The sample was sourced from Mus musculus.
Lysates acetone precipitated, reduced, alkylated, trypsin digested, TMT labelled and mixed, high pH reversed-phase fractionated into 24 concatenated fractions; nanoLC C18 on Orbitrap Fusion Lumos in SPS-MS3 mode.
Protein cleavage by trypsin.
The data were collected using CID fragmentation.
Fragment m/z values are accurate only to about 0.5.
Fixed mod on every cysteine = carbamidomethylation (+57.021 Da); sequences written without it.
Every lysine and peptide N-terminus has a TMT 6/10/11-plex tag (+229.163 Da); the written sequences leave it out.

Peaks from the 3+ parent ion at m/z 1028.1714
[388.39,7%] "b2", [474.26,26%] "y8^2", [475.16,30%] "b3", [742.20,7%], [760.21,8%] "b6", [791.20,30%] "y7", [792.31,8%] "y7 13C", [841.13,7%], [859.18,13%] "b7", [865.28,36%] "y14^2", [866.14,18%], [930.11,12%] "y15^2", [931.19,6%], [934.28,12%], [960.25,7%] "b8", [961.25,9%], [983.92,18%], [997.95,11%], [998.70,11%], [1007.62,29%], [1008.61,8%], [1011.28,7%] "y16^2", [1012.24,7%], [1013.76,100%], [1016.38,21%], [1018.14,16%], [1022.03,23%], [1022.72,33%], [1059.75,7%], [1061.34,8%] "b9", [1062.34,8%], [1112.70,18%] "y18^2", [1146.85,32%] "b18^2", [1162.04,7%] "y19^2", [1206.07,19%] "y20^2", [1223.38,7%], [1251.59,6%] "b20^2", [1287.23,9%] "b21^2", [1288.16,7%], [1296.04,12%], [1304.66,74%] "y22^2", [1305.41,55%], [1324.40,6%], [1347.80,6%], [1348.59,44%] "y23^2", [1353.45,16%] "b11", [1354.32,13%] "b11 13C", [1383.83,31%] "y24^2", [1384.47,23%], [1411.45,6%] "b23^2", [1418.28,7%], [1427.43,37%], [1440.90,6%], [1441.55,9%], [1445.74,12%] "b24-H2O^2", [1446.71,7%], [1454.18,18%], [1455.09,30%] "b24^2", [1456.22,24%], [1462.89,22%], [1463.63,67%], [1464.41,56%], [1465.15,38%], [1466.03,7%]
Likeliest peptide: SASPTSVTTYETCQTYERPIAFTSR (confident, 99%)
Mods: only the fixed ones; Theoretical neutral mass: 3081.4916 Da; Intensity explained: 40%; Bond coverage: 16 of 24; Protein: Signal peptide, CUB and EGF-like domain-containing protein 1 (Scube1, Q6NZL8); Observed mass: 3081.492 Da; Stretches of unproven order: P4-T5, T12-E17, P19-I20, F22-T23